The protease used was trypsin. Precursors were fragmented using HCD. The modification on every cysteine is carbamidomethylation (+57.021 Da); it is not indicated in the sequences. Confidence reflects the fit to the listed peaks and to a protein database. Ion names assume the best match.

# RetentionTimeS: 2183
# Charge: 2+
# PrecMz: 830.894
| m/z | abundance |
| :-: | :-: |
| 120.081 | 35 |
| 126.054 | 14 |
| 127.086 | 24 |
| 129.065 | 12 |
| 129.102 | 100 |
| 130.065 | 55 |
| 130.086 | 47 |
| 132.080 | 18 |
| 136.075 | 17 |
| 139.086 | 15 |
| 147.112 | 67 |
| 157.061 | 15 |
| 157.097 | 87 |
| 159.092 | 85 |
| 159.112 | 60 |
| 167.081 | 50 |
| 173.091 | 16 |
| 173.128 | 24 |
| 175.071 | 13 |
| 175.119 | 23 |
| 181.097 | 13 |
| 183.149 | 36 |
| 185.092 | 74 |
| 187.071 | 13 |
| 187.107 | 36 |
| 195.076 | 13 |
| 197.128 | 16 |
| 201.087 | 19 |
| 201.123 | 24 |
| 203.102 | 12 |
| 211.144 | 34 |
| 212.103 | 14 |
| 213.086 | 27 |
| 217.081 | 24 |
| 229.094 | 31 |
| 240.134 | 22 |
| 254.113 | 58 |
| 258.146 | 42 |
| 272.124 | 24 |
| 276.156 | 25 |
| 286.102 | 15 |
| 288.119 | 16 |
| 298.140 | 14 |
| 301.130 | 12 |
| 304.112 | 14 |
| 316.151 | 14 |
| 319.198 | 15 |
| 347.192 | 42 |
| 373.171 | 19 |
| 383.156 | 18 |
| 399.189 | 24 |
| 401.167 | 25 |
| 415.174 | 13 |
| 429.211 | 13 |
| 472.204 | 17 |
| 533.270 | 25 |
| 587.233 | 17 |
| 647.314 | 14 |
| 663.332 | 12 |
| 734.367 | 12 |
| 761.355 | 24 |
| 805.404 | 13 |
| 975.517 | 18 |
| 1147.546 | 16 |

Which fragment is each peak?
* 129.102 = y1-H2O
* 130.086 = y1-NH3
* 147.112 = y1
* 159.092 = Imm-W
* 183.149 = a2
* 211.144 = b2
* 254.113 = internal PSS-H2O
* 258.146 = y2-H2O
* 272.124 = internal PSS
* 276.156 = y2
* 286.102 = internal SSE-H2O
* 288.119 = internal SEA
* 298.140 = internal DSL-H2O
* 304.112 = internal SSE
* 316.151 = internal DSL
* 347.192 = y3
* 401.167 = internal PSSE
* 415.174 = internal NNW
* 429.211 = y7-NH3++
* 472.204 = internal PSSEA
* 533.270 = y4
* 587.233 = internal PSSEAD
* 647.314 = y5
* 761.355 = y6
* 1147.546 = y10

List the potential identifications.
IPSSEADSLNNWAEK
Estimated probability: 0.99

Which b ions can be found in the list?
b2.